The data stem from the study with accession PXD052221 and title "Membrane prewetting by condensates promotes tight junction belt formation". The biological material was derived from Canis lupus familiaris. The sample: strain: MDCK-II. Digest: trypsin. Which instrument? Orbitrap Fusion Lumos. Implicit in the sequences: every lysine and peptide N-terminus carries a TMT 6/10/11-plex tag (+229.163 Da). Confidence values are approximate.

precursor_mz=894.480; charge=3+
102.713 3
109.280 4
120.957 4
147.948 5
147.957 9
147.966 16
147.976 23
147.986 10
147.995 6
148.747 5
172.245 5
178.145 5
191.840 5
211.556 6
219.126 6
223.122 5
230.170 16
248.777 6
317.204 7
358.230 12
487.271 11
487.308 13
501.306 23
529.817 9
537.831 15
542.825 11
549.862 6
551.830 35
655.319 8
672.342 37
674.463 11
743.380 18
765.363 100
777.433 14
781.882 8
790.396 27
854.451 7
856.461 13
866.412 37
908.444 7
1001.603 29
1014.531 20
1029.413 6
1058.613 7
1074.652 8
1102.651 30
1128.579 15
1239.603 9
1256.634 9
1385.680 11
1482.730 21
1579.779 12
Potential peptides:
1. SKPTETPPEQNGTLAPQANSR (prob. 0.99)
Mods: only the fixed ones | Monoisotopic mass: 2680.4186 Da | Bonds covered: 12 of 20 | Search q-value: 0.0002
What each peak is:
230.17 → cleaved tag
317.20 → b1
501.31 → b5++
542.83 → b6-H2O++
551.83 → b6++
655.32 → y6-NH3
672.34 → y6
674.46 → b2
743.38 → y7
777.43 → b10++
781.88 → y15-NH3++
790.40 → y15++
854.45 → b12-NH3++
856.46 → y8
1001.60 → b5
1014.53 → y10
1074.65 → a6
1102.65 → b6
1128.58 → y11
1239.60 → y12-NH3
1256.63 → y12
1385.68 → y13
1482.73 → y14
1579.78 → y15